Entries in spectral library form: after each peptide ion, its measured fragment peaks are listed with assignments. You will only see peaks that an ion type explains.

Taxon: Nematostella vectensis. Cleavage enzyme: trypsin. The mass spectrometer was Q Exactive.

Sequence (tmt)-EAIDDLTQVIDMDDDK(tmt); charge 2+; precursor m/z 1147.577
230.17	100	tag ion
331.22	15	a1
344.14	2	internal IDD
359.21	42	b1
376.27	85	y1
402.25	10	a2
430.25	45	b2
491.30	42	y2
515.34	9	a3
543.33	25	b3
606.33	29	y3
658.36	45	b4
721.35	9	y4
755.37	3	b5-H2O
773.38	71	b5
852.39	31	y5
858.47	3	a6
886.47	18	b6
967.42	17	y6
969.51	7	b7-H2O
987.52	12	b7
1080.50	18	y7
1087.58	5	a8
1097.56	6	b8-H2O
1115.57	18	b8
1179.57	10	y8
1214.64	14	b9
1290.61	5	y9-NH3
1327.72	6	b10
1408.68	7	y10
1442.75	8	b11
1521.76	7	y11
1636.78	3	y12
1751.80	3	y13
ID confidence: almost certain

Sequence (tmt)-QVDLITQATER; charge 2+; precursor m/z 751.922
101.07	9	immonium Q
112.09	10	immonium R-NH3
158.09	10	y1-NH3
175.12	70	y1
200.10	5	internal QA
230.11	9	internal TQ
230.17	100	tag ion
330.23	22	a1
358.23	56	b1
388.18	6	y3-NH3
429.30	5	a2
441.27	10	internal VDLI
457.30	13	b2
476.24	6	y4
572.32	62	b3
685.41	38	b4
705.35	14	y6
742.91	16	parent-H2O^2
798.49	32	b5
818.43	11	y7
881.53	5	b6-H2O
899.54	15	b6
931.52	59	y8
1027.60	10	b7
1046.54	23	y9
1098.63	6	b8
1145.61	37	y10
ID confidence: almost certain

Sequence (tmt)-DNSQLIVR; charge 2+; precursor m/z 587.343
101.07	4	immonium Q
112.09	7	immonium R-NH3
157.11	3	y1-H2O
158.09	15	y1-NH3
175.12	100	y1
185.16	6	internal IV-CO
213.16	3	internal IV
216.10	2	internal SQ
230.17	26	tag ion
257.16	17	y2-NH3
274.19	9	y2
345.20	21	b1
370.24	4	y3-NH3
387.27	5	y3
431.24	4	a2
443.22	4	internal NSQL
459.24	8	b2
500.35	5	y4
518.28	3	a3
528.26	3	b3-H2O
546.27	10	b3
628.41	5	y5
646.33	8	a4
656.32	12	b4-H2O
674.33	68	b4
715.44	9	y6
759.42	13	a5
769.40	2	b5-H2O
787.41	82	b5
812.46	5	y7-NH3
829.49	44	y7
872.50	5	a6
883.47	3	b6-NH3
900.50	38	b6
999.56	8	b7
ID confidence: almost certain

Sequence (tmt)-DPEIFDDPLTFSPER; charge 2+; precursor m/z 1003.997
120.08	3	immonium F
158.09	2	y1-NH3
175.12	18	y1
185.09	2	internal SP
199.11	3	internal PE-CO
211.14	2	internal PL
215.14	2	internal LT
227.10	11	internal PE
230.17	23	tag ion
345.20	62	b1
384.19	8	y3-NH3
401.21	3	y3
471.22	4	y4-NH3
488.25	4	y4
543.29	4	a3
546.29	3	internal PLTFS
571.29	19	b3
635.31	2	y5
656.38	5	a4
684.37	10	b4
717.31	3	internal PEIFDD
736.36	3	y6
831.44	4	b5
928.48	3	y8-H2O
946.49	100	y8
994.99	2	parent-H2O^2
1061.50	41	b7
1176.55	4	y10
1271.62	3	b9
1323.61	4	y11
1372.67	2	b10
1436.71	3	y12
1662.79	21	y14
ID confidence: almost certain